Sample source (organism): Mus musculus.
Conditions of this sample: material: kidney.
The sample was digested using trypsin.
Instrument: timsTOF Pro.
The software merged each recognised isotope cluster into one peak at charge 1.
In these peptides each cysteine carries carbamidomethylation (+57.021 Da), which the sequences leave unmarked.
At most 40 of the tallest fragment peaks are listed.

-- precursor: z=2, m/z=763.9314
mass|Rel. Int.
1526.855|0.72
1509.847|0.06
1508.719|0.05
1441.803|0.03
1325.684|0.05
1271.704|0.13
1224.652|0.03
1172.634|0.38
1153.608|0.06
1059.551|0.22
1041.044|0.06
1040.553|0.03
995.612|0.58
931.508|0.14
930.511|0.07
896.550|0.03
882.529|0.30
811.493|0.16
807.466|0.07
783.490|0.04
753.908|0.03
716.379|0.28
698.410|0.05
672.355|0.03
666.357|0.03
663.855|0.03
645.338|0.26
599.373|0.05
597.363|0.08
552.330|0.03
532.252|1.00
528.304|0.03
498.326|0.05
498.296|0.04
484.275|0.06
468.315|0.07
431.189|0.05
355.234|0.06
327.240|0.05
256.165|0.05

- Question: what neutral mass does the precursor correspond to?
  Result 1525.848 Da; calc: (m/z − 1.00728) × 2.

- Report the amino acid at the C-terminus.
  Arginine, written R.

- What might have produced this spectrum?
  ALAVLEK[+86.0368]ALPEMR
Match confidence: 0.90
Other possibilities: none

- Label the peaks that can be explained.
  y4 532.252, parent 1526.855, b9 995.612, y9 1172.634, b8 882.529, y6 716.379, y5 645.338, y8 1059.551, b7 811.493, y10 1271.704, b6 597.363, b5 468.315, y7 930.511, b4 355.234, b3 256.165, a4 327.240, internal-LEK[+86.0368]A 528.304

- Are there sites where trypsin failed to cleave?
  None present.

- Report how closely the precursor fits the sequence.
  With a calculated m/z of 763.9342, the error comes to -3.6 ppm.

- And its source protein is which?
  Rho GTPase-activating protein 17 (Arhgap17, Q3UIA2), residues 226 to 238.